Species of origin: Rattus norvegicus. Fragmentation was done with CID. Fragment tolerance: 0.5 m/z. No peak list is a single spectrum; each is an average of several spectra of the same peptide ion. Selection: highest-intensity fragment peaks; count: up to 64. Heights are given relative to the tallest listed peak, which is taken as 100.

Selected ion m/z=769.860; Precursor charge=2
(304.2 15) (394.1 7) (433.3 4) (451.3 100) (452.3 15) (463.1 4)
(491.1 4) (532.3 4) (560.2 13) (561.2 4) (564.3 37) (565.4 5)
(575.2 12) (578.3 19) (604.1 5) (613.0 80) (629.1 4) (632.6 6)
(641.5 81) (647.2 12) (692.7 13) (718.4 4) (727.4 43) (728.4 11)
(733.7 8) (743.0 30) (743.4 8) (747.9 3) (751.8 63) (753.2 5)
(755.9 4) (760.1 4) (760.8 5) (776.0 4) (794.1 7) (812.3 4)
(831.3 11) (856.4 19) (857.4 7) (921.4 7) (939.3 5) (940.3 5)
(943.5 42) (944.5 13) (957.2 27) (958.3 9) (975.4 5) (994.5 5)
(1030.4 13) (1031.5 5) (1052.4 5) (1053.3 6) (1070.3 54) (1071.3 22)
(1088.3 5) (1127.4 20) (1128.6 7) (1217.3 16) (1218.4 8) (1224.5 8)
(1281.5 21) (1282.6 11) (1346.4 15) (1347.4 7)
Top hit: EQGPPSSEYIFER
Confidence: 0.99
Calculated monoisotopic mass: 1537.7049 Da | Explained intensity: 65% | Bonds covered: 10 of 12 | Protein match: Ornithine aminotransferase, mitochondrial (Oat, P04182) | Protein positions: 34-46 | Taxon: Rattus norvegicus
Annotation:
| m/z | ion |
|---|---|
| 304.2 | y2+ |
| 394.1 | b4-H2O+ |
| 433.3 | y3-H2O+ |
| 451.3 | y3+ |
| 452.3 | y3+ isotope |
| 491.1 | b5-H2O+ |
| 564.3 | y4+ |
| 565.4 | y4+ isotope |
| 578.3 | b6-H2O+ |
| 613.0 | y10++ |
| 641.5 | y11++ |
| 727.4 | y5+ |
| 728.4 | y5+ isotope |
| 760.8 | precursor-H2O++ |
| 812.3 | b8+ |
| 856.4 | y6+ |
| 857.4 | y6+ isotope |
| 943.5 | y7+ |
| 944.5 | y7+ isotope |
| 957.2 | b9-H2O+ |
| 958.3 | b9-H2O+ isotope |
| 975.4 | b9+ |
| 1030.4 | y8+ |
| 1031.5 | y8+ isotope |
| 1088.3 | b10+ |
| 1127.4 | y9+ |
| 1128.6 | y9+ isotope |
| 1224.5 | y10+ |
| 1281.5 | y11+ |
| 1282.6 | y11+ isotope |
| 1346.4 | b12-H2O+ |
| 1347.4 | b12-H2O+ isotope |